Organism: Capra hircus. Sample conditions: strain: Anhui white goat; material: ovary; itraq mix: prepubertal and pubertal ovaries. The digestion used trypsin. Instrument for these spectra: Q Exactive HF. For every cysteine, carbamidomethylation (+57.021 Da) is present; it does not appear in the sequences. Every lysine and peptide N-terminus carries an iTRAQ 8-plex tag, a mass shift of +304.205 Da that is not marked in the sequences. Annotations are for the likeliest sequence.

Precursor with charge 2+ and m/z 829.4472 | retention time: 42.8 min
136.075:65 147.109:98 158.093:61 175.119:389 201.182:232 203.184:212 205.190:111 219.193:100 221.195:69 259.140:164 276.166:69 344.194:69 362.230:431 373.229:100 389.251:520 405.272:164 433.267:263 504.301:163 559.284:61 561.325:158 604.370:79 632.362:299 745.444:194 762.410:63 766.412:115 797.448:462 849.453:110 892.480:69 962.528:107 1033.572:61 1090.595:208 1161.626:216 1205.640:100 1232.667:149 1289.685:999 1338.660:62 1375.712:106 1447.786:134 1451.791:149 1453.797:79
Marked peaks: 175.119 = y1 +R | 276.166 = y2 +T | 389.251 = y3 +I | 766.412 = y6 +VYD | 362.230 = b1 +G | 433.267 = b2 +A | 504.301 = b3 +A | 561.325 = b4 +G | 632.362 = b5 +A | 745.444 = b6 +L | 892.480 = b7 +M(ox) | 158.093 = y1-17 | 259.140 = y2-17 | 962.528 = y8-64 | 1161.626 = y11-64 | 1205.640 = b10-64 | 405.272 = a2 | 604.370 = a5 | 797.448 = prec-64^2 | 136.075 = Imm-Y
Plausible peptides:
1) GAAGALM(ox)VYDITR	0.99
Modifications: oxidation on M7
Monoisotopic mass: 1656.8812 Da
Error: -0.8 ppm
Backbone bonds with an ion: 10 of 12
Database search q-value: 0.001
Residues the ladder does not order: V8-D10